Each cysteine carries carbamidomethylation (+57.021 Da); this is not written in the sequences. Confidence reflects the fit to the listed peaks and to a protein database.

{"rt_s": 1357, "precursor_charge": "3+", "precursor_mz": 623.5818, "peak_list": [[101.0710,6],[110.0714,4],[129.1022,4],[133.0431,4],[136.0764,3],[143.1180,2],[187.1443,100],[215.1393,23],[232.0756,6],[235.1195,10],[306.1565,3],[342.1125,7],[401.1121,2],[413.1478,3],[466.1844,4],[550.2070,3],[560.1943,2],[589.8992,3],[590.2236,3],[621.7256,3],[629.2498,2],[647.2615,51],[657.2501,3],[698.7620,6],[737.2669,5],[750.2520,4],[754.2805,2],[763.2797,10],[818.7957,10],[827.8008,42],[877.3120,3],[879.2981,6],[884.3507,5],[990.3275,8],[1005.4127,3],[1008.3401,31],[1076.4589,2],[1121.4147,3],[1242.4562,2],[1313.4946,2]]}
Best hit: TLEECCAKDDPHACY [0.99]
Formula: C75H113N21O29S3
Precursor mass error: +3.2 ppm
Intensity explained: 77%
Bonds covered: 11 of 14
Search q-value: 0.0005
Precursor neutral mass: 1867.724 Da
Residues the ladder does not order: C14-Y15
Fragment assignments: 342.1125 = y2, 413.1478 = y3, 550.2070 = y4, 647.2615 = y5, 877.3120 = y7, 1005.4127 = y8, 1076.4589 = y9, 698.7620 = y11 2+, 763.2797 = y12 2+, 827.8008 = y13 2+, 884.3507 = y14 2+, 589.8992 = y14 3+, 215.1393 = b2, 754.2805 = y12-H2O 2+, 818.7957 = y13-H2O 2+, 187.1443 = a2, 232.0756 = internal-CA, 235.1195 = internal-PH, 306.1565 = internal-PHA, 466.1844 = internal-PHAC, 110.0714 = immonium H, 133.0431 = immonium C(cam), 136.0764 = immonium Y

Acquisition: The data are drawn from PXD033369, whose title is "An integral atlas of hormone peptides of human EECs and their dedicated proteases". The sample originates from Homo sapiens. Conditions of this sample: genotype: wild type. Measurement was carried out with no protease digestion. The spectra were recorded on Orbitrap Exploris 480.